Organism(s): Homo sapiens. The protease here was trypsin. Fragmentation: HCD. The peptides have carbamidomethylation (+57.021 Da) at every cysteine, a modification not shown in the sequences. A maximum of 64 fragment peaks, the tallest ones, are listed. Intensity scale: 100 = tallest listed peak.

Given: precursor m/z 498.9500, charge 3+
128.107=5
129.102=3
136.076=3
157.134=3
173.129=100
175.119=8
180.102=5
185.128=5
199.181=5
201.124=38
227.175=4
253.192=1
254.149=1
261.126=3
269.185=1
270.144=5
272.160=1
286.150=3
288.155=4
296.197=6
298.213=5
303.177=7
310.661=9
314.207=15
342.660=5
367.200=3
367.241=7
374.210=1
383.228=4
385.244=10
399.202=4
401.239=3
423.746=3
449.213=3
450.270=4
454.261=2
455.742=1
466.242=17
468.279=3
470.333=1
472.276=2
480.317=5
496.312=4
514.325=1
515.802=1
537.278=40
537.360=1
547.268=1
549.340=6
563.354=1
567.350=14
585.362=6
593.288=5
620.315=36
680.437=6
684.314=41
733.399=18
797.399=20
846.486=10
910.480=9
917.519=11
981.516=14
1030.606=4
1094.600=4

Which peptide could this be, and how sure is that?
1) TVSLLALIM(ox)AYQR	99%

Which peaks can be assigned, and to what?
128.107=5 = n/a
129.102=3 = n/a
136.076=3 = immonium Y
157.134=3 = internal LA-CO
173.129=100 = a2+
175.119=8 = y1+
180.102=5 = n/a
185.128=5 = internal LA
199.181=5 = internal LL-CO
201.124=38 = b2+
227.175=4 = internal LL
253.192=1 = n/a
254.149=1 = n/a
261.126=3 = internal IM(ox)
269.185=1 = n/a
270.144=5 = b3-H2O+
272.160=1 = n/a
286.150=3 = y2-NH3+
288.155=4 = b3+
296.197=6 = internal SLL-H2O
298.213=5 = internal LLA
303.177=7 = y2+
310.661=9 = y5-CH4SO++
314.207=15 = internal SLL
342.660=5 = y5++
367.200=3 = y6-CH4SO++
367.241=7 = n/a
374.210=1 = internal LIM(ox)
383.228=4 = b4-H2O+
385.244=10 = internal SLLA
399.202=4 = y6++
401.239=3 = b4+
423.746=3 = y7-CH4SO++
449.213=3 = y3-NH3+
450.270=4 = n/a
454.261=2 = n/a
455.742=1 = y7++
466.242=17 = y3+
468.279=3 = n/a
470.333=1 = n/a
472.276=2 = n/a
480.317=5 = n/a
496.312=4 = b5-H2O+
514.325=1 = b5+
515.802=1 = n/a
537.278=40 = y4+
537.360=1 = n/a
547.268=1 = n/a
549.340=6 = n/a
563.354=1 = n/a
567.350=14 = b6-H2O+
585.362=6 = b6+
593.288=5 = n/a
620.315=36 = y5-CH4SO+
680.437=6 = b7-H2O+
684.314=41 = y5+
733.399=18 = y6-CH4SO+
797.399=20 = y6+
846.486=10 = y7-CH4SO+
910.480=9 = y7+
917.519=11 = y8-CH4SO+
981.516=14 = y8+
1030.606=4 = y9-CH4SO+
1094.600=4 = y9+

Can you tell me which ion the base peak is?
It is a2+ at m/z 173.129: the first 2 residues (TV), charge 1+, minus CO.